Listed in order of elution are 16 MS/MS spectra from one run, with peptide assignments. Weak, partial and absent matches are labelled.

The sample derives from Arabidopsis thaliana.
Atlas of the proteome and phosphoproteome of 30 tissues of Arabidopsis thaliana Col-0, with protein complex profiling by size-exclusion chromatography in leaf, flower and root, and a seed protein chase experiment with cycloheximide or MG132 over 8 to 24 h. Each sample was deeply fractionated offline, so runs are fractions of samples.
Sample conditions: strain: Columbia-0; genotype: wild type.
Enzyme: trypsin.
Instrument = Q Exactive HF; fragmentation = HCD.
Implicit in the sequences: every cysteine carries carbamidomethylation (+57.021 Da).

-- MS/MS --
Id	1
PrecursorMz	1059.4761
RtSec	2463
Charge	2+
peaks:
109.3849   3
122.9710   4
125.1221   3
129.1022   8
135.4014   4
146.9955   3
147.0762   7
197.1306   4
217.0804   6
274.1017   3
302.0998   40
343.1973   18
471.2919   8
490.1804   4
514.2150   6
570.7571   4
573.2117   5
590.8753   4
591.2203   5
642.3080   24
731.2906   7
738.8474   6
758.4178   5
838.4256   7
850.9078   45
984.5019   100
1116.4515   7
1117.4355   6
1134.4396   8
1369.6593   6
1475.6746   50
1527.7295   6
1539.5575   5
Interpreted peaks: 147.08 [y(1)], 343.20 [y(3)], 471.29 [y(4)], 758.42 [y(7)], 984.50 [y(9)], 1369.66 [y(13)], 1527.73 [y(15)], 217.08 [b(2)], 490.18 [b(5)], 591.22 [b(6)], 1134.44 [b(12)], 573.21 [b(6)-H2O], 731.29 [b(8)-H2O], 1116.45 [b(12)-H2O], 1117.44 [b(12)-NH3], 274.10 [internal SDA], 514.22 [internal PESAE], 642.31 [internal PESAEK]
Sequence: DTSDATGTDNGVPESAEKPVQ [90%]

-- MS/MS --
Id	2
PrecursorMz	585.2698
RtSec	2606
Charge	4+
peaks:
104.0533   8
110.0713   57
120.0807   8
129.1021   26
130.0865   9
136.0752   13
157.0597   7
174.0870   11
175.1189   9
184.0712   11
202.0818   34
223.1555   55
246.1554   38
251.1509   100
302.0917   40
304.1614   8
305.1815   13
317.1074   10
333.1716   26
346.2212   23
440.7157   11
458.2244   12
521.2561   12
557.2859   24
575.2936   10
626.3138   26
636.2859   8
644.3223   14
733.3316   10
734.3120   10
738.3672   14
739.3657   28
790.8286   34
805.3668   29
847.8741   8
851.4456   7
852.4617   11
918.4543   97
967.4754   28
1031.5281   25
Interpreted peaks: 305.18 [y(3)], 521.26 [y(5)], 636.29 [y(6)], 733.33 [y(7)], 790.83 [y(14)^2], 458.22 [b(4)], 557.29 [b(5)], 644.32 [b(6)], 129.10 [y(1)-H2O], 130.09 [y(1)-NH3], 626.31 [b(6)-H2O], 104.05 [imm. M]
Sequence: KAEEVSLNSDDREMPDTDTGK via the M+1 peak [90%]

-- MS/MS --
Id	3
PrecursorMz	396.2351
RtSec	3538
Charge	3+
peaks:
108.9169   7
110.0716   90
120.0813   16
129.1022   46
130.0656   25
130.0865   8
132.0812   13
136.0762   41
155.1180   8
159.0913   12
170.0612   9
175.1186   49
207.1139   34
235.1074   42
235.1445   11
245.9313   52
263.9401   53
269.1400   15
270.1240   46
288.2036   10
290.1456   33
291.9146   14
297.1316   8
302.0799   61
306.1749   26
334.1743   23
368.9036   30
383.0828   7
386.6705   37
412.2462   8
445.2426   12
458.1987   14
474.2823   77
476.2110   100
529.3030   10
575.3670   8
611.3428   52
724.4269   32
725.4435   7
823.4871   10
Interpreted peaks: 175.12 [y(1)], 288.20 [y(2)], 474.28 [y(3)], 611.34 [y(4)], 306.17 [y(4)^2], 724.43 [y(5)], 823.49 [y(6)], 412.25 [y(6)^2], 529.30 [y(8)^2], 445.24 [b(4)-NH3], 334.17 [internal AYV], 110.07 [imm. H], 136.08 [imm. Y], 159.09 [imm. W]
Sequence: KAYVIHWIR via the M+1 peak [99%]

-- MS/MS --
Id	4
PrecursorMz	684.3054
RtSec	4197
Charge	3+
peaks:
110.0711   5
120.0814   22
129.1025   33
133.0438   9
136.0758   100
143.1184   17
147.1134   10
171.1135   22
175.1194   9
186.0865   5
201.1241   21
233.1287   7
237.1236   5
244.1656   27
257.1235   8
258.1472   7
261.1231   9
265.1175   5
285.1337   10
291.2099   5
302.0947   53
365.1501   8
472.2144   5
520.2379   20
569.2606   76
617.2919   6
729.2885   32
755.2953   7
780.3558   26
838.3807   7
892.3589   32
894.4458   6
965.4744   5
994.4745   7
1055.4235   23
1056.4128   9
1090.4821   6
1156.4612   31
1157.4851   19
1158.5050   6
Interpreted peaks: 175.12 [y(1)], 472.21 [y(3)], 569.26 [y(4)], 285.13 [y(4)^2], 729.29 [y(5)], 365.15 [y(5)^2], 892.36 [y(6)], 1055.42 [y(7)], 1156.46 [y(8)], 258.15 [b(2)], 520.24 [b(4)], 617.29 [b(5)], 780.36 [b(6)], 994.47 [b(8)], 233.13 [internal PY-CO], 237.12 [internal TY-CO], 261.12 [internal PY], 265.12 [internal TY], 110.07 [imm. H], 120.08 [imm. F], 133.04 [imm. C(cam)], 136.08 [imm. Y]
Sequence: KEDFPYITYYCPHCR via the M+2 peak [99%]

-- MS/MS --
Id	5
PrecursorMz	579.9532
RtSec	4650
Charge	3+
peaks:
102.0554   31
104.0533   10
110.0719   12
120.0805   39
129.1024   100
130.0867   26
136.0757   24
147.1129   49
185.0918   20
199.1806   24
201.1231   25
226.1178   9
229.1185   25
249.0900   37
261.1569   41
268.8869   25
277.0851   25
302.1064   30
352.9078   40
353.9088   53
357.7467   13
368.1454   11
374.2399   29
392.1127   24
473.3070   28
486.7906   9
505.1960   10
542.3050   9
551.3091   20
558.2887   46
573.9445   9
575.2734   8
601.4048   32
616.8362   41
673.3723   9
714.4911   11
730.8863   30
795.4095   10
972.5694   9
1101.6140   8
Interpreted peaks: 147.11 [y(1)], 261.16 [y(2)], 374.24 [y(3)], 473.31 [y(4)], 601.40 [y(5)], 714.49 [y(6)], 357.75 [y(6)^2], 972.57 [y(8)], 486.79 [y(8)^2], 1101.61 [y(9)], 551.31 [y(9)^2], 616.84 [y(10)^2], 673.37 [y(11)^2], 730.89 [y(12)^2], 795.41 [y(13)^2], 277.09 [b(2)], 392.11 [b(3)], 505.20 [b(4)], 129.10 [y(1)-H2O], 130.09 [y(1)-NH3], 542.31 [y(9)-H2O^2], 249.09 [a(2)], 558.29 [precursor-CH4SO^3], 573.94 [precursor-NH3^3], 201.12 [internal DL-CO], 229.12 [internal DL], 102.06 [imm. E], 104.05 [imm. M]
Sequence: M[Oxidation]EDLMEEEIKVINK via the M+1 peak [99%]

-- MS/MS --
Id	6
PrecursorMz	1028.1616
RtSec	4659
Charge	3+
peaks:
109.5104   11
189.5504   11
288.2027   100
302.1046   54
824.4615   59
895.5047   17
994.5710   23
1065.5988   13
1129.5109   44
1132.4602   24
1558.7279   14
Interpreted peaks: 288.20 [y(2)], 824.46 [y(8)], 895.50 [y(9)], 994.57 [y(10)], 1065.60 [y(11)], 1132.46 [b(9)], 1129.51 [b(20)^2]
Sequence: RENQNPDYDPSELSSFHAVAPPGAVDIR via the M+1 peak [60%]

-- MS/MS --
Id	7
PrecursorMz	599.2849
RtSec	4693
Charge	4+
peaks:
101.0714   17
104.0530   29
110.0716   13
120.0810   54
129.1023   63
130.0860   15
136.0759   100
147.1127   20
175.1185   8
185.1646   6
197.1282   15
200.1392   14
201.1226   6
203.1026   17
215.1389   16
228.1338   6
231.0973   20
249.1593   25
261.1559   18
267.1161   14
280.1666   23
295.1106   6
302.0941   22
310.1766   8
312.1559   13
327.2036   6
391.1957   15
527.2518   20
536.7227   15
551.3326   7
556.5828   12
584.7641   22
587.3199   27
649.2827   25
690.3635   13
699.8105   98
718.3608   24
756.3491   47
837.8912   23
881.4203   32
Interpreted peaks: 147.11 [y(1)], 261.16 [y(2)], 527.25 [y(9)^2], 584.76 [y(10)^2], 649.28 [y(11)^2], 699.81 [y(12)^2], 756.35 [y(13)^2], 837.89 [y(14)^2], 391.20 [b(3)], 587.32 [b(5)], 718.36 [b(6)], 881.42 [b(7)], 129.10 [y(1)-H2O], 130.09 [y(1)-NH3], 690.36 [a(6)], 197.13 [internal PV], 203.10 [internal TE-CO], 215.14 [internal IT], 231.10 [internal TE], 267.12 [internal MY-CO], 295.11 [internal MY], 312.16 [internal DPV], 104.05 [imm. M], 120.08 [imm. F], 136.08 [imm. Y]
Sequence: FKDPVMYITEN[Deamidated]GRDEFSTNK via the M+2 peak [90%]

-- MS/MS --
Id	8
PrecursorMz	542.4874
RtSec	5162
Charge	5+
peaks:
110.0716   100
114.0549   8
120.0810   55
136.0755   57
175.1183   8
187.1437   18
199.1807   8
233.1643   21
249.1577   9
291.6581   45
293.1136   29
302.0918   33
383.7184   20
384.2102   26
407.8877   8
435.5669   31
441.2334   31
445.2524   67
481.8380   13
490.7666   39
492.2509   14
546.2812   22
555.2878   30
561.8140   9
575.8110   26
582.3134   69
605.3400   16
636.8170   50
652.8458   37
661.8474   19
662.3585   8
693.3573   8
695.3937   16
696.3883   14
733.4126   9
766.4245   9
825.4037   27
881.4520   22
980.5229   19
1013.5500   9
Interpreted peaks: no ion series assigned
Sequence: no confident match

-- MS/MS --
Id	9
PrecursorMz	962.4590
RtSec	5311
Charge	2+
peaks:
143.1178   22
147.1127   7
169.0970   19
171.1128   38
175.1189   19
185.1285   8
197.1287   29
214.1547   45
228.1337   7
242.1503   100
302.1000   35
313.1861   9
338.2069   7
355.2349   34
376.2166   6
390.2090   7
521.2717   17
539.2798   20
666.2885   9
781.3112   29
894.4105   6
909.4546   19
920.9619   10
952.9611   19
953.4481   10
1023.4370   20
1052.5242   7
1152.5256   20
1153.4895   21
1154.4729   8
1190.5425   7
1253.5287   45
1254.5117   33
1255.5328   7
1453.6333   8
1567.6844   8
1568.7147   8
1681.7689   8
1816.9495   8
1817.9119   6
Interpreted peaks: 175.12 [y(1)], 390.21 [y(3)], 666.29 [y(5)], 781.31 [y(6)], 894.41 [y(7)], 1023.44 [y(8)], 1253.53 [y(10)], 1453.63 [y(12)], 1567.68 [y(13)], 242.15 [b(2)], 355.23 [b(3)], 338.21 [b(3)-NH3], 539.28 [b(5)-NH3], 214.15 [a(2)], 952.96 [precursor-NH3^2], 228.13 [internal LN]
Sequence: QLLNSLTEEIDEM[Oxidation]SQR via the M+2 peak [80%]; or QLLN[Deamidated]SLTEEIDEM[Oxidation]SQR via the M+1 peak [20%]
Deamidation and a 13C precursor both add about 1 Da.

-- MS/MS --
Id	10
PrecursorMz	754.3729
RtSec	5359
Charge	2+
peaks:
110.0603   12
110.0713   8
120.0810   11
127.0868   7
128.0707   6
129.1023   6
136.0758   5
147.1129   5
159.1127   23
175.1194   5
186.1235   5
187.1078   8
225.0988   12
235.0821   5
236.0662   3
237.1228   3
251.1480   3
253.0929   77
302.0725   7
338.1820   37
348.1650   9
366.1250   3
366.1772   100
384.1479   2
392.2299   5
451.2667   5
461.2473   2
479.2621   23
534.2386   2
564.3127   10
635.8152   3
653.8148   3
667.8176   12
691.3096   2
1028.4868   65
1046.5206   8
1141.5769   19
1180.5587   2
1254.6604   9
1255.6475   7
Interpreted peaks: 175.12 [y(1)], 338.18 [y(2)], 1028.49 [y(8)], 1141.58 [y(9)], 1254.66 [y(10)], 253.09 [b(2)], 366.18 [b(3)], 479.26 [b(4)], 235.08 [b(2)-H2O], 348.17 [b(3)-H2O], 461.25 [b(4)-H2O], 225.10 [a(2)], 451.27 [a(4)], 251.15 [internal HL], 691.31 [internal PTMFVD], 110.07 [imm. H], 120.08 [imm. F], 136.08 [imm. Y]
Sequence: DHLLPTMFVDYR via the M+1 peak [85%]

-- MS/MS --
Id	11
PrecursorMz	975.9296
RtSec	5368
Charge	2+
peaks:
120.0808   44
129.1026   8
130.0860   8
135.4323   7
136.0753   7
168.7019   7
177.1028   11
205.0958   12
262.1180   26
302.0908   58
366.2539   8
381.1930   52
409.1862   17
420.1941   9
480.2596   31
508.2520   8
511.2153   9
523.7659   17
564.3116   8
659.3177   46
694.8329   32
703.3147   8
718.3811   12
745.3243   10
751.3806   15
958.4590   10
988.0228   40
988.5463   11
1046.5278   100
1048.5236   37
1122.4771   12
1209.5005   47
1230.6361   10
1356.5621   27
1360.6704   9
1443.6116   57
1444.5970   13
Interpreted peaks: 718.38 [y(7)], 1122.48 [y(10)], 1209.50 [y(11)], 1356.56 [y(12)], 1443.61 [y(13)], 205.10 [b(2)], 262.12 [b(3)], 409.19 [b(4)], 508.25 [b(5)], 129.10 [y(1)-H2O], 130.09 [y(1)-NH3], 177.10 [a(2)], 381.19 [a(4)], 480.26 [a(5)], 120.08 [imm. F]
Sequence: GFGFVSFSCEDSANN[Deamidated]AIK [45%]; or GFGFVSFSCEDSAN[Deamidated]NAIK [40%]
The doubt is over which residue is modified.

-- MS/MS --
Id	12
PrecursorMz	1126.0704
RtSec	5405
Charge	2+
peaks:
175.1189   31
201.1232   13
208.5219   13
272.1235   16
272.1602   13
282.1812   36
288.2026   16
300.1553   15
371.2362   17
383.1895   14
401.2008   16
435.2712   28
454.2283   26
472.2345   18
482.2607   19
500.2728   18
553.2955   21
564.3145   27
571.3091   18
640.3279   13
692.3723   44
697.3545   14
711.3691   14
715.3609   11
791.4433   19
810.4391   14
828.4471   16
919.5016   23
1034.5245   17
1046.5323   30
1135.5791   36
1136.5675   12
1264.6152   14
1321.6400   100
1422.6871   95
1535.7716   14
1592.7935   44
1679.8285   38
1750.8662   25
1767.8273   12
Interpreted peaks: 175.12 [y(1)], 288.20 [y(2)], 435.27 [y(3)], 564.31 [y(4)], 692.37 [y(5)], 791.44 [y(6)], 919.50 [y(7)], 1034.52 [y(8)], 1135.58 [y(9)], 1264.62 [y(10)], 1321.64 [y(11)], 1422.69 [y(12)], 1535.77 [y(13)], 1592.79 [y(14)], 1679.83 [y(15)], 1750.87 [y(16)], 201.12 [b(2)], 500.27 [b(5)], 571.31 [b(6)], 715.36 [b(8)], 828.45 [b(9)], 282.18 [b(3)-H2O], 482.26 [b(5)-H2O], 553.30 [b(6)-H2O], 640.33 [b(7)-H2O], 697.35 [b(8)-H2O], 810.44 [b(9)-H2O], 272.12 [internal AEA], 272.16 [internal TVA], 300.16 [internal VAE], 401.20 [internal TVAE]
Sequence: VTVAEASGLTGETDQVQEFIR via the M+1 peak [99%]

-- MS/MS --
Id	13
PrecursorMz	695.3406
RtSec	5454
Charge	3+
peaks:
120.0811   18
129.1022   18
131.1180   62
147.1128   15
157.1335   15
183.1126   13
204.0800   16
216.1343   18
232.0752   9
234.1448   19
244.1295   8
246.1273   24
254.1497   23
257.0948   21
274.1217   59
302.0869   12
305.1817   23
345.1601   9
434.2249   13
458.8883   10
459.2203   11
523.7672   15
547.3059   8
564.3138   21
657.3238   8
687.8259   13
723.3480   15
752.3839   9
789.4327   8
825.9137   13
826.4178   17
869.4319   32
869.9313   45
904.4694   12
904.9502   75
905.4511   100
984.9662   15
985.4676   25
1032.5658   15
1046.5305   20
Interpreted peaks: 147.11 [y(1)], 234.14 [y(2)], 305.18 [y(3)], 434.22 [y(4)], 547.31 [y(5)], 789.43 [y(7)], 904.47 [y(8)], 1032.57 [y(9)], 752.38 [y(13)^2], 825.91 [y(14)^2], 869.43 [y(15)^2], 904.95 [y(16)^2], 984.97 [y(17)^2], 274.12 [b(2)], 345.16 [b(3)], 129.10 [y(1)-H2O], 216.13 [y(2)-H2O], 564.31 [y(10)-H2O^2], 246.13 [a(2)], 204.08 [internal CA-CO], 232.08 [internal CA], 244.13 [internal KD], 120.08 [imm. F], 826.42 [y(14)^2+i], 869.93 [y(15)^2+i], 905.45 [y(16)^2+i], 985.47 [y(17)^2+i]
Sequence: LCASFDDQIKDLEIEASK via the M+2 peak [99%]

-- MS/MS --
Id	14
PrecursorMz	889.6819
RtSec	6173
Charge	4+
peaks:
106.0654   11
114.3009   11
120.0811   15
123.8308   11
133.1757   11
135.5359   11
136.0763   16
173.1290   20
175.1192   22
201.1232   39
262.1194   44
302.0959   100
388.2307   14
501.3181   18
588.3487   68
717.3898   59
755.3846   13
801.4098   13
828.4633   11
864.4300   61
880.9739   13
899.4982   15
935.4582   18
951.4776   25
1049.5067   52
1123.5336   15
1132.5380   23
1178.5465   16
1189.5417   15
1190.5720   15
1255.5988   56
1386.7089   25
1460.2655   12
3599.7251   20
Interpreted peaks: 175.12 [y(1)], 388.23 [y(3)], 501.32 [y(4)], 588.35 [y(5)], 717.39 [y(6)], 864.43 [y(7)], 935.46 [y(8)], 1049.51 [y(9)], 1178.55 [y(10)], 201.12 [b(2)], 1255.60 [b(11)], 951.48 [b(17)^2], 1132.54 [b(21)^2], 173.13 [a(2)], 136.08 [imm. Y]
Sequence: SIVQAVQHYNDPHVLAEMSSGLENAM[Oxidation]ESLNVR via the M+1 peak [90%]

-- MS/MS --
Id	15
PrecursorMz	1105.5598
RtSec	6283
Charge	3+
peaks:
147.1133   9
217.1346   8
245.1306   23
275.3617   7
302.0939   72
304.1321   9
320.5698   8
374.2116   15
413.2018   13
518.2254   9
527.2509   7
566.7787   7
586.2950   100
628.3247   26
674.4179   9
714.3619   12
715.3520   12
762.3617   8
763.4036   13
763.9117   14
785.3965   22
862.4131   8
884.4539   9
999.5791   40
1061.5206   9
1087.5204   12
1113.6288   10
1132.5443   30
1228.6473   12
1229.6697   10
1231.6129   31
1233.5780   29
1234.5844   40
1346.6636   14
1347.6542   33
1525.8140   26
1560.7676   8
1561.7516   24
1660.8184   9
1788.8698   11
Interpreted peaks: 147.11 [y(1)], 674.42 [y(6)], 999.58 [y(9)], 1113.63 [y(10)], 1228.65 [y(11)], 1525.81 [y(14)], 763.40 [y(14)^2], 628.32 [b(6)], 715.35 [b(7)], 1061.52 [b(11)], 1132.54 [b(12)], 566.78 [b(12)^2], 1231.61 [b(13)], 1788.87 [b(18)], 413.20 [internal DPSL], 763.91 [y(14)^2+i]
Sequence: KDSPTVSSSTAAVIDVDDPSLDNPDLGPFLLK via the M+1 peak [90%]

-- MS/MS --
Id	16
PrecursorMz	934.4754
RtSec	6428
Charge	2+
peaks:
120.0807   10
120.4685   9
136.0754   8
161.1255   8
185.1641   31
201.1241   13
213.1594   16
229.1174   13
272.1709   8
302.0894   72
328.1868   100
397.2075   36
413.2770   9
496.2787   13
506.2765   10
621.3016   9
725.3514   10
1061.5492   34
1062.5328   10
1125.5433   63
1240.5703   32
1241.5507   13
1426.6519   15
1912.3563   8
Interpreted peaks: 272.17 [y(2)], 506.28 [y(4)], 621.30 [y(5)], 1125.54 [y(9)], 1240.57 [y(10)], 1426.65 [y(12)], 213.16 [b(2)], 328.19 [b(3)], 1061.55 [y(9)-CH4SO], 185.16 [a(2)], 201.12 [internal IS], 229.12 [internal ID], 120.08 [imm. F]
Sequence: VIDISVDPIFM[Oxidation]DSFPR via the M+1 peak [99%]